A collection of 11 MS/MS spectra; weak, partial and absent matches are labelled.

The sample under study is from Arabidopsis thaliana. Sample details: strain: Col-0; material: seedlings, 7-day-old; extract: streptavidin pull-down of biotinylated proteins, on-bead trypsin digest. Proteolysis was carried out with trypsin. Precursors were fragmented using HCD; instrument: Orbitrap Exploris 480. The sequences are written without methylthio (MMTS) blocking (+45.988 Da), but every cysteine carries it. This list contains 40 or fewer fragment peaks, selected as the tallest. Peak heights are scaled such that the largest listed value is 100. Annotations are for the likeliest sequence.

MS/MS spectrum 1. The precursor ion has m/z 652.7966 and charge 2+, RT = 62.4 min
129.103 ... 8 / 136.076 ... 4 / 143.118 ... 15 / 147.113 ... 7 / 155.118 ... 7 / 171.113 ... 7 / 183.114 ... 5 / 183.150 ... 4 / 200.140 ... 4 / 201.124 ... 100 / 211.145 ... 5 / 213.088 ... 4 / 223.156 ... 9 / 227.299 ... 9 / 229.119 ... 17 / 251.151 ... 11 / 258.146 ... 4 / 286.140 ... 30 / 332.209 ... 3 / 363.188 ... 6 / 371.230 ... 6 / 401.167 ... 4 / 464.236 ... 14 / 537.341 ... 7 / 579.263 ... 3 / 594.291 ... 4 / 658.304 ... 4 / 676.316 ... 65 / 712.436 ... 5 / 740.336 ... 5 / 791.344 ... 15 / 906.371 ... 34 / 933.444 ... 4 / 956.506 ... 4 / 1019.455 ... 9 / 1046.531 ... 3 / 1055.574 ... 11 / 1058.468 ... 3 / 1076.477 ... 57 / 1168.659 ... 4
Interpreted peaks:
147.113	y1 +K
363.188	y3 +SE
464.236	y4 +T
579.263	y5 +D
676.316	y6 +P
791.344	y7 +D
906.371	y8 +D
1019.455	y9 +L
1076.477	y10 +G
229.119	b2 +N[+0.9840]I
286.140	b3 +G
129.103	y1-H2O
658.304	y6-H2O
1058.468	y10-H2O
201.124	a2
258.146	a3
143.118	int. IG-CO
171.113	int. IG
213.088	int. DP
401.167	int. GLDD
Plausible peptides:
1) N[+0.9840]IGLDDPDTSEK - high, 95%
Modified residues: deamidation on N1
Precursor error: +0.5 ppm
Bonds covered: 9 of 11
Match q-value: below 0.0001
Observed mass: 1303.579 Da

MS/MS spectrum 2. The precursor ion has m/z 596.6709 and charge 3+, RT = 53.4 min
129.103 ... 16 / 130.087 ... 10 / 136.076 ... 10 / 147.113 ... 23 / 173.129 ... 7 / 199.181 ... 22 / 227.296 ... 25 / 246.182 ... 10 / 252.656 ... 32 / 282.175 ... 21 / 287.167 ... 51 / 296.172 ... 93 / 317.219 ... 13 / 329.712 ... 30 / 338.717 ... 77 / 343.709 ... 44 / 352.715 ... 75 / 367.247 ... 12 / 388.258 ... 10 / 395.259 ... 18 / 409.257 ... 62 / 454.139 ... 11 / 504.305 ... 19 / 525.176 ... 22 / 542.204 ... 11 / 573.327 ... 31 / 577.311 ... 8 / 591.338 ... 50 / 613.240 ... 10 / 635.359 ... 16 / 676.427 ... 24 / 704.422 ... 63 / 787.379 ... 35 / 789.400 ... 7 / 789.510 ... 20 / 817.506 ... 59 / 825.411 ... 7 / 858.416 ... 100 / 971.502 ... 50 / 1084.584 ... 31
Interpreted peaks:
147.113	y1 +K
246.182	y2 +V
317.219	y3 +A
388.258	y4 +A
787.379	y8
858.416	y9 +A
971.502	y10 +I
1084.584	y11 +L
367.247	b3 +RPI
504.305	b4 +H
252.656	b4 2+
591.338	b5 +S
296.172	b5 2+
704.422	b6 +I
352.715	b6 2+
817.506	b7 +L
409.257	b7 2+
635.359	b12 2+
129.103	y1-H2O
130.087	y1-NH3
573.327	b5-H2O
287.167	b5-H2O 2+
343.709	b6-H2O 2+
676.427	a6
789.510	a7
Plausible peptides:
1) RPIHSILIANN[-17.0265]GMAAVK - very low, 35%
2) RPIHSILIAN[-17.0265]NGMAAVK - very low, 35%
The doubt is over which residue is modified.
Observed mass: 1786.991 Da

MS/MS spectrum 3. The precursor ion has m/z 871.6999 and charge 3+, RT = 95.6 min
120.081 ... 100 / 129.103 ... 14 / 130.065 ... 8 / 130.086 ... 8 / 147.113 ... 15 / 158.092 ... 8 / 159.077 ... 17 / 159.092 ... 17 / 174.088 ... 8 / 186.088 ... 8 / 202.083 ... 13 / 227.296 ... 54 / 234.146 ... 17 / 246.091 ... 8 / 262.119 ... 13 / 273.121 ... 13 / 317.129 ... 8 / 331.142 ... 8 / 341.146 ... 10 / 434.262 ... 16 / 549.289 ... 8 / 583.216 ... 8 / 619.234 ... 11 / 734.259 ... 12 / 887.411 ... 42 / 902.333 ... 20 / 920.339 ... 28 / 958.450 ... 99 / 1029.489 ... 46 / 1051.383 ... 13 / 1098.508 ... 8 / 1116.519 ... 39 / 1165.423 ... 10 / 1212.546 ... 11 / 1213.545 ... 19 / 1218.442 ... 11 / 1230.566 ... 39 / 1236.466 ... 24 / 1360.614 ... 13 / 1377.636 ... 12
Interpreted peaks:
147.113	y1 +K
234.146	y2 +S
434.262	y4 +SL
549.289	y5 +D
887.411	y9
958.450	y10 +A
1029.489	y11 +A
1116.519	y12 +S
1230.566	y13 +N
1377.636	y14 +F
159.077	b2 +AS
273.121	b4 +GG
619.234	b8
734.259	b9 +D
920.339	b10 +W
1051.383	b11 +M
1165.423	b12 +N
1236.466	b13 +A
129.103	y1-H2O
130.086	y1-NH3
1098.508	y12-H2O
1212.546	y13-H2O
1213.545	y13-NH3
1360.614	y14-NH3
902.333	b10-H2O
1218.442	b13-H2O
158.092	int. NA-CO
174.088	int. NS-CO
186.088	int. NA
202.083	int. NS
246.091	int. MN
262.119	int. FN
317.129	int. MNA
120.081	immonium F
159.092	immonium W
Plausible peptides:
1) ASGGSSGDDWMNAFNSAAN[-17.0265]GPSDSLSK - moderate, 70%
Observed mass: 2612.078 Da

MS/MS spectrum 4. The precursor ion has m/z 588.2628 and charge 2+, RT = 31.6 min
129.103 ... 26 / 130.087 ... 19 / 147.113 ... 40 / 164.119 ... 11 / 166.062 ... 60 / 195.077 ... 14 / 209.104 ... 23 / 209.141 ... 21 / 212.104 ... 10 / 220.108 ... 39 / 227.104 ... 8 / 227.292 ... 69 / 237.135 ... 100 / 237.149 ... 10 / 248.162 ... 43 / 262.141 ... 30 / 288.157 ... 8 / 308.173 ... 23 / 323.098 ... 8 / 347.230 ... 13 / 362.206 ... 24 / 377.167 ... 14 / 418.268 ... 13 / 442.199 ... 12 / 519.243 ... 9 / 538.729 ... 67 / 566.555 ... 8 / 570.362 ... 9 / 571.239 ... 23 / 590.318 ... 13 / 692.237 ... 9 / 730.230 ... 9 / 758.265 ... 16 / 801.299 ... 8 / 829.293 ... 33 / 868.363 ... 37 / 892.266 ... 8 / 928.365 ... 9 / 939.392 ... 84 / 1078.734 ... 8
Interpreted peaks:
147.113	y1 +K
248.162	y2 +T
347.230	y3 +V
418.268	y4 +A
590.318	y6 +GD
868.363	y8 +CE
939.392	y9 +A
538.729	y10 2+ +H
237.135	b2 +VH
308.173	b3 +A
758.265	b7
829.293	b8 +A
928.365	b9 +V
129.103	y1-H2O
130.087	y1-NH3
209.141	a2
209.104	int. HA
Plausible peptides:
1) VHACEGDAVTK - very high, 99%
Modified residues: only the fixed ones
Precursor error: -0.0 ppm
Bonds covered: 8 of 10
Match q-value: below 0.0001
Observed mass: 1174.511 Da
Peptide ends: one end was not made by the enzyme

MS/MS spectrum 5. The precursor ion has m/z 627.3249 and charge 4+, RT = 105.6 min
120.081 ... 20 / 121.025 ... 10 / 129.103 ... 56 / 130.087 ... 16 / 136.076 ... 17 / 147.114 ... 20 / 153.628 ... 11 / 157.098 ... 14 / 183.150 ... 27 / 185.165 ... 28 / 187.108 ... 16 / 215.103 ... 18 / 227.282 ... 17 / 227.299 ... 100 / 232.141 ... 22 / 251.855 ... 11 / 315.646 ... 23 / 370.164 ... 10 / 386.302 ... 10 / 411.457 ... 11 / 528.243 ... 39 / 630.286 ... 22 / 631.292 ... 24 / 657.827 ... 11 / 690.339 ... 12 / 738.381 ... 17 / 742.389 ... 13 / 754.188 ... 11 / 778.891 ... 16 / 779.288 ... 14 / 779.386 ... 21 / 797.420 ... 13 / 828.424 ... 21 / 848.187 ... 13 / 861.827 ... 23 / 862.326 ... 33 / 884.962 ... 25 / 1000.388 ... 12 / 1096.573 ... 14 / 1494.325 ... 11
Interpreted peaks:
147.114	y1 +K
742.389	y6
1096.573	y7 +K[+226.0776]
657.827	y9 2+ +AM[+15.9949]
778.891	y11 2+ +LE
828.424	y12 2+ +V
884.962	y13 2+ +L
215.103	b2 +VD
528.243	b5 +QGQ
738.381	b7 +PI
129.103	y1-H2O
130.087	y1-NH3
187.108	a2
779.386	y11 2+ isotope
Plausible peptides:
1) VDQGQPILVLEAM[+15.9949]K[+226.0776]MEHVVK - low, 40%
Observed mass: 2505.270 Da

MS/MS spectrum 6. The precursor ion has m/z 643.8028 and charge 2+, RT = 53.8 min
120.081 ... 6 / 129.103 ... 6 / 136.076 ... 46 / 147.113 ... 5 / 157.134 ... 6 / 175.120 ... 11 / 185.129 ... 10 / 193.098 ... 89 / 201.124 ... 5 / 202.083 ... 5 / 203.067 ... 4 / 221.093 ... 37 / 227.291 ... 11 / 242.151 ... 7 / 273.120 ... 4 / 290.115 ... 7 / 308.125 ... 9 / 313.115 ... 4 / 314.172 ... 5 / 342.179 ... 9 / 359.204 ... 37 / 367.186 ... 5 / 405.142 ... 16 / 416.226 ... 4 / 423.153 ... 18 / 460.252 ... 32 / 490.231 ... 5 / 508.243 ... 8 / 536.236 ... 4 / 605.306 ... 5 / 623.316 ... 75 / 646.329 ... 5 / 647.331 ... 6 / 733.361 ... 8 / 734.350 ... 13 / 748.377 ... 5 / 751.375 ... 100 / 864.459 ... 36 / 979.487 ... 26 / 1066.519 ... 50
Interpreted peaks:
175.120	y1 +R
359.204	y3 +PS
460.252	y4 +T
623.316	y5 +Y
751.375	y6 +Q
864.459	y7 +I
979.487	y8 +N[+0.9840]
1066.519	y9 +S
221.093	b2 +GY
308.125	b3 +S
423.153	b4 +N[+0.9840]
536.236	b5 +I
342.179	y3-NH3
605.306	y5-H2O
733.361	y6-H2O
734.350	y6-NH3
367.186	y6-H2O 2+
290.115	b3-H2O
405.142	b4-H2O
193.098	a2
508.243	a5
203.067	int. SN[+0.9840]
242.151	int. IQ
490.231	int. QYTP
136.076	immonium Y
Plausible peptides:
1) GYSN[+0.9840]IQYTPSR - very high, 99%
Modified residues: deamidation on N4
Precursor error: -2.2 ppm
Bonds covered: 8 of 10
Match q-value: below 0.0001
Observed mass: 1285.591 Da

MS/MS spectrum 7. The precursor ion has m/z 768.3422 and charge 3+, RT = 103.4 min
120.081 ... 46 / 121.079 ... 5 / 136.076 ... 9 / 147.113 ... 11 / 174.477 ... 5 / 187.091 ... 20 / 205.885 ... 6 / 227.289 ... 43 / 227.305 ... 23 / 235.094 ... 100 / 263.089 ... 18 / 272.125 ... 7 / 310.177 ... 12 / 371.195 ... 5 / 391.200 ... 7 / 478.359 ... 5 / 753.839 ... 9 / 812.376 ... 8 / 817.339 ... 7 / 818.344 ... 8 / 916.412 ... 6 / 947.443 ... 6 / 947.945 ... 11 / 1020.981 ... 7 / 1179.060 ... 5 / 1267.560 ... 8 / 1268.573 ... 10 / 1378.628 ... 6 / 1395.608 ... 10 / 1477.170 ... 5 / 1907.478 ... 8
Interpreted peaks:
147.113	y1 +K
310.177	y2 +Y
817.339	y6
916.412	y7 +V
1267.560	y10 +HDV
1395.608	y11 +Q
947.443	y16 2+
1020.981	y17 2+ +F
263.089	b2 +CI
818.344	b14 2+
753.839	y12-NH3 2+
235.094	a2
272.125	int. N[+0.9840]GV
371.195	int. N[+0.9840]GVV
391.200	int. NLY
120.081	immonium F
136.076	immonium Y
947.945	y16 2+ isotope
1268.573	y10 isotope
Plausible peptides:
1) CIFN[+0.9840]GVVQQHDVVCMNLYK - low, 55%
2) CIFNGVVQ[+0.9840]QHDVVCMNLYK - very low, 25%
3) CIFNGVVQQ[+0.9840]HDVVCMNLYK - very low, 15%
The doubt is over which residue is modified.
Observed mass: 2302.005 Da

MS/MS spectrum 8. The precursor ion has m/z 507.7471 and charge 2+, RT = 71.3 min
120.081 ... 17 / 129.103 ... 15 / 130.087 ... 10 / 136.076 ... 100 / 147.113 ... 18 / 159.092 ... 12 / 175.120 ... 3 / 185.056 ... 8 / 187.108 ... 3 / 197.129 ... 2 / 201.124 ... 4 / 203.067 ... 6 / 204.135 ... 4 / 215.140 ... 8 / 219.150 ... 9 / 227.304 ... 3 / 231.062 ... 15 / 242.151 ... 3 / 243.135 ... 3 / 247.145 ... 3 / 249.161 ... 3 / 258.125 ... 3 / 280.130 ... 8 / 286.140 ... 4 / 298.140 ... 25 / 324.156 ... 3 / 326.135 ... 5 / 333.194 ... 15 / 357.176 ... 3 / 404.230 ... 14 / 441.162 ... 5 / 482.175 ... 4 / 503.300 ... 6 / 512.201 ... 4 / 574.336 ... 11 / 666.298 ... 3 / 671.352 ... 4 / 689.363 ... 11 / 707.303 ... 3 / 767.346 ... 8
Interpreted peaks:
147.113	y1 +K
333.194	y2 +W
404.230	y3 +A
503.300	y4 +V
574.336	y5 +A
671.352	y6 +D[-18.0106]
231.062	b2 +DD
441.162	b4 +ID[-18.0106]
512.201	b5 +A
129.103	y1-H2O
130.087	y1-NH3
326.135	b3-H2O
203.067	a2
242.151	int. AVA
159.092	immonium W
Plausible peptides:
1) DDID[-18.0106]AVAWK - low, 55%
2) D[-18.0106]DIDAVAWK - very low, 10%
3) DD[-18.0106]IDAVAWK - very low, 10%
The doubt is over which residue is modified.
Observed mass: 1013.480 Da

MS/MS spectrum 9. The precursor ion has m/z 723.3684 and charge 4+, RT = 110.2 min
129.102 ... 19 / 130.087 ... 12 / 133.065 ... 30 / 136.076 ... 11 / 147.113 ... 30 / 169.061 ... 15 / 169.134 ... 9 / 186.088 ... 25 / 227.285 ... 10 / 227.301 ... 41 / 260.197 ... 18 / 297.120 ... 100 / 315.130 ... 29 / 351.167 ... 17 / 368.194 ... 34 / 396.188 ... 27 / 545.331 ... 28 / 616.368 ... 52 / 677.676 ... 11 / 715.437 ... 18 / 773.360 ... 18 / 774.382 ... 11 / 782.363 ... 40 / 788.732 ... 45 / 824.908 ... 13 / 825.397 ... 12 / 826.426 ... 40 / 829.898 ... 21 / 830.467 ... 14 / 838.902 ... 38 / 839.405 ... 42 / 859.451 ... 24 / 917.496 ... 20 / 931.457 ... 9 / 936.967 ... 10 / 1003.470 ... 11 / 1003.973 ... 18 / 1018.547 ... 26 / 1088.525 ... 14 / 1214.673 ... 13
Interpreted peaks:
147.113	y1 +K
260.197	y2 +L
545.331	y5 +GEV
616.368	y6 +A
715.437	y7 +V
830.467	y8 +D
917.496	y9 +S
1018.547	y10 +T
1214.673	y12 +PV
677.676	y19 3+
788.732	y22 3+ +GYL
826.426	y23 3+ +I
859.451	y24 3+ +V
315.130	b3 +EGQ
782.363	b14 2+
838.902	b15 2+ +L
936.967	b17 2+ +PV
1088.525	b20 2+ +TSD
129.102	y1-H2O
130.087	y1-NH3
169.061	b2-H2O
297.120	b3-H2O
396.188	b4-H2O
773.360	b14-H2O 2+
829.898	b15-H2O 2+
186.088	int. GQ
136.076	immonium Y
839.405	b15 2+ isotope
Plausible peptides:
1) EGQVIGYLHQLGTELPVTSDVAGEVLK and a calcium ion in place of two protons (+37.947 Da), position not fixed by the fragments - high, 90%
Observed mass: 2889.444 Da

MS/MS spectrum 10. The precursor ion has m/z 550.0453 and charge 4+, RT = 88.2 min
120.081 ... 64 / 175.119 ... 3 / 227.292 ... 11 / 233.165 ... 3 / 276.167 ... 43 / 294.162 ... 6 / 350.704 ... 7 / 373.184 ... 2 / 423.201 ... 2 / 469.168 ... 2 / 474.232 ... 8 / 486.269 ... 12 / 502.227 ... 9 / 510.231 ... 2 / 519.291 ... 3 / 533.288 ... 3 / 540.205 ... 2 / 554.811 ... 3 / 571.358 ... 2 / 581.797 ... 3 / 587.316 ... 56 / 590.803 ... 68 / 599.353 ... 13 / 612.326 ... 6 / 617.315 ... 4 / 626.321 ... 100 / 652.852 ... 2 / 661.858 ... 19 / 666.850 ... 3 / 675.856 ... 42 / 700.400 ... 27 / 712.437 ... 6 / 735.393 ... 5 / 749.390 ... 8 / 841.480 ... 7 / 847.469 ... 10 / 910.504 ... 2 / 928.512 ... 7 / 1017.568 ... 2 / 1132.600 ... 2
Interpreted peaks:
175.119	y1 +R
276.167	y2 +T
373.184	y3 +D[-18.0106]
474.232	y4 +T
587.316	y5 +L
294.162	y5 2+
700.400	y6 +L
350.704	y6 2+
847.469	y7 +F
1017.568	y9 +AV
1132.600	y10 +D
486.269	b4
599.353	b5 +L
712.437	b6 +I
841.480	b7 +E
928.512	b8 +S
533.288	b9 2+ +H
590.803	b10 2+ +D
626.321	b11 2+ +A
675.856	b12 2+ +V
749.390	b13 2+ +F
910.504	b8-H2O
581.797	b10-H2O 2+
617.315	b11-H2O 2+
666.850	b12-H2O 2+
571.358	a5
423.201	int. HDAV
469.168	int. ESHD
120.081	immonium F
Plausible peptides:
1) RLSELIESHDAVFLLTD[-18.0106]TR - low, 55%
2) RLSELIESHDAVFLLT[-18.0106]DTR - very low, 35%
The doubt is over which residue is modified.
Observed mass: 2196.152 Da

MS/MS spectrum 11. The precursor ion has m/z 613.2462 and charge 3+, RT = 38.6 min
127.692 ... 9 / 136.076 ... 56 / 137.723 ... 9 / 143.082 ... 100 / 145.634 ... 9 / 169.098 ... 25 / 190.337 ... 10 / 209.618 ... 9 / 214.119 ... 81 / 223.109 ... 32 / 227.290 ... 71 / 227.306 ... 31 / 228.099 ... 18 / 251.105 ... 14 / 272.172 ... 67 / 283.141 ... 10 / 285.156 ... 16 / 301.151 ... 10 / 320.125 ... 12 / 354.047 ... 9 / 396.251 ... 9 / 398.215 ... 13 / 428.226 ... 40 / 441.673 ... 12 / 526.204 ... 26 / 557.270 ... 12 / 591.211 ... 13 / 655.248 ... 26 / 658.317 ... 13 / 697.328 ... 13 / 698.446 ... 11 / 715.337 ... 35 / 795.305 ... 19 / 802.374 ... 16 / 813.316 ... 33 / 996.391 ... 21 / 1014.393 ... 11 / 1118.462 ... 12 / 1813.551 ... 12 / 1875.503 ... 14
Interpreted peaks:
272.172	y2 +PR
526.204	y4 +SS[+79.9663]
655.248	y5 +E
813.316	y7 +GT
1014.393	y9 +NS
143.082	b2 +AA
214.119	b3 +A
285.156	b4 +A
428.226	y4-H3PO4
557.270	y5-H3PO4
658.317	y6-H3PO4
715.337	y7-H3PO4
795.305	y7-H2O
802.374	y8-H3PO4
441.673	y8-H2O 2+
223.109	int. SY-CO
251.105	int. SY
301.151	int. AAAS
136.076	immonium Y
Plausible peptides:
1) AAAASSYSDNSGTESS[+79.9663]PR - high, 95%
Modified residues: phosphorylation on S16
Precursor error: +0.2 ppm
Bonds covered: 8 of 17
Observed mass: 1836.717 Da